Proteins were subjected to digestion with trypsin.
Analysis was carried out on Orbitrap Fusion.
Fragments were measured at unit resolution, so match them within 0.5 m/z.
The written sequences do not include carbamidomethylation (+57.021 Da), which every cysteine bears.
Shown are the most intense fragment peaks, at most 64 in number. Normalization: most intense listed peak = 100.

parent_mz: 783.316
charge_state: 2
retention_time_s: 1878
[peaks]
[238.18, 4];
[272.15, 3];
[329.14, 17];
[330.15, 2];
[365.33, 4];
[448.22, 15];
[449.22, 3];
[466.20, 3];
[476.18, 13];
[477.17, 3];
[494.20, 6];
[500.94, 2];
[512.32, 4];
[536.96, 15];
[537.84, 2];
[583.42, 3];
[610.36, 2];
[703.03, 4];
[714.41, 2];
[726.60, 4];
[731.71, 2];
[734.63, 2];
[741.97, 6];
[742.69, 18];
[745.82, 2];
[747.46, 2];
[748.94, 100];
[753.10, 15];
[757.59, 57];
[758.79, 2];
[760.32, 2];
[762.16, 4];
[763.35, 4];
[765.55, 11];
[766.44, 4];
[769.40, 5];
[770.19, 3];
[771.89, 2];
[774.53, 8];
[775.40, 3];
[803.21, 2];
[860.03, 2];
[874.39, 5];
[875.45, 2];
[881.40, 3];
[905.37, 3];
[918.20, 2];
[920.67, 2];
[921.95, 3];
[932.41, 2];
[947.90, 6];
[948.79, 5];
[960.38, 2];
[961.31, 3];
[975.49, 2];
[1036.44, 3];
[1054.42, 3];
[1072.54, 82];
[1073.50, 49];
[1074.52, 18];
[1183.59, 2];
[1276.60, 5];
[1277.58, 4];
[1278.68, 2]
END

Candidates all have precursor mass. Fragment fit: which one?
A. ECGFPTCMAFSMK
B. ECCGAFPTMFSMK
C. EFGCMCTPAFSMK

ECGFPTCMAFSMK, candidate A.

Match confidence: secure, 99%
Annotated peaks: 272.15 b2-H2O+, 329.14 b3-H2O+, 365.33 y3+, 466.20 a4+, 476.18 b4-H2O+, 494.20 b4+, 512.32 y4+, 536.96 y9++, 583.42 y5+, 610.36 y10++, 714.41 y6+, 774.53 precursor-H2O++, 874.39 y7+, 875.45 y7+ isotope, 975.49 y8+, 1036.44 b9-H2O+, 1054.42 b9+, 1072.54 y9+, 1073.50 y9+ isotope, 1183.59 b10-H2O+, 1276.60 y11+, 1277.58 y11+ isotope